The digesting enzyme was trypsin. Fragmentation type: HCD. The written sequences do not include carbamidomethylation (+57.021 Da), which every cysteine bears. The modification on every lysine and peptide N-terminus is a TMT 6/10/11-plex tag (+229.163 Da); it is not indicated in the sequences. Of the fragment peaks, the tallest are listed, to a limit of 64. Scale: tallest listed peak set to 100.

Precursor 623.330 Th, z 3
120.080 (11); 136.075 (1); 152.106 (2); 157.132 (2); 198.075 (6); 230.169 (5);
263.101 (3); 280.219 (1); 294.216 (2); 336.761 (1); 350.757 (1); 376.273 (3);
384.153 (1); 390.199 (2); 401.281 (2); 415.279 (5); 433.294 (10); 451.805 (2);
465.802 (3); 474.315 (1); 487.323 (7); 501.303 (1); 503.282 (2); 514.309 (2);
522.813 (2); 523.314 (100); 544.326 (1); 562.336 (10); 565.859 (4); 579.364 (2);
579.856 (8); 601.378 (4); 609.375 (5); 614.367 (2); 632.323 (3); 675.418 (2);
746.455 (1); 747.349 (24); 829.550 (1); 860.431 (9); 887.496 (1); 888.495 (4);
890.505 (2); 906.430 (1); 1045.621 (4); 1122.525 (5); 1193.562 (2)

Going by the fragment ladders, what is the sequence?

Precursor neutral mass is 1866.968 Da (m/z 623.330, charge state 3+).

y ladder from the C-terminus, baseline water + proton = 19.018:
y1 376.273: +357.255 = K(+229.16)
y2 433.294: +57.021 = G
y3 562.336: +129.042 = E
y4 675.418: +113.082 = L/I
y5 746.455: +71.037 = A
The whole peptide (MH+) lies 1121.52 above the last y ion, matching a gap, not read here

b ions, from the N-terminus, starting at a proton (1.007):
b1 390.199: +389.192 = C(+57.02) with the terminal +229.16
b2 503.282: +113.083 = L/I
b3 632.323: +129.041 = E
b4 747.349: +115.026 = D
b5 860.431: +113.082 = L/I
b7 1122.525: +262.094 = a gap that may be D + F, or M + M (this step gives no order)
b8 1193.562: +71.037 = A

Combined: CLEDL[262.094]ALEGK. These steps give only the mass of each gap. L stands for leucine or isoleucine, which have the same mass.

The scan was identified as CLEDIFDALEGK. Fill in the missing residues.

262.094: FD, 262.095 by calculation
The peptide's calculated mass is 1866.980 Da.

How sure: firm, 99%
Ions assigned: 376.273 is y1; 433.294 is y2; 562.336 is y3; 675.418 is y4; 746.455 is y5; 390.199 is b1; 503.282 is b2; 632.323 is b3; 747.349 is b4; 860.431 is b5; 1122.525 is b7; 1193.562 is b8; 544.326 is y3-H2O; 120.080 is imm(F); 230.169 is intact tag